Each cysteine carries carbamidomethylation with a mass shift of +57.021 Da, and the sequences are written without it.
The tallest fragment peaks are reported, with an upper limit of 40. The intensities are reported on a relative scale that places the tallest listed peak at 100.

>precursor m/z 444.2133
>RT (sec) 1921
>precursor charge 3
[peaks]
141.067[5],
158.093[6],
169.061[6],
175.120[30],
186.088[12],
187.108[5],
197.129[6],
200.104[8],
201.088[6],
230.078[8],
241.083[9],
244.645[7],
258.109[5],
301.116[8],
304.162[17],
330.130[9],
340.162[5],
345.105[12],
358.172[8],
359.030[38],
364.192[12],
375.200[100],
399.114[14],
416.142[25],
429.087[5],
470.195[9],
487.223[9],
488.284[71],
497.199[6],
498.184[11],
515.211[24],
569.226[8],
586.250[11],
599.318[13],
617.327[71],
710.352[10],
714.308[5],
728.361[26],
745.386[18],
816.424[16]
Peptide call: ANDDVAQEIAER, confident, 99%
Monoisotopic mass: 1329.6161 Da | Mass error: +1.5 ppm | Intensity explained: 85% | Protein match: Protein O-glucosyltransferase 1 (POGLUT1, Q8NBL1) | Protein positions: 330-341 | Protein's organism: Homo sapiens | Neutral mass: 1329.618 Da | Order not fixed by the main ion series: A1-N2
Annotated peaks:
- 158.093: a2
- 169.061: b2-NH3
- 175.120: y1
- 186.088: b2
- 200.104: internal AQ
- 201.088: internal AE
- 230.078: internal ND
- 244.645: y4 2+
- 258.109: internal QE
- 301.116: b3
- 304.162: y2
- 330.130: internal DDV
- 345.105: internal NDD
- 358.172: y3-NH3
- 364.192: y6-H2O 2+
- 375.200: y3
- 399.114: b4-NH3
- 416.142: b4
- 488.284: y4
- 497.199: b5-H2O
- 498.184: b5-NH3
- 515.211: b5
- 569.226: b6-NH3
- 586.250: b6
- 599.318: y5-H2O
- 617.327: y5
- 714.308: b7
- 728.361: y6-NH3
- 745.386: y6
- 816.424: y7

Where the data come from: The sample was obtained from Homo sapiens. Proteolysis: trypsin. Fragmented by HCD.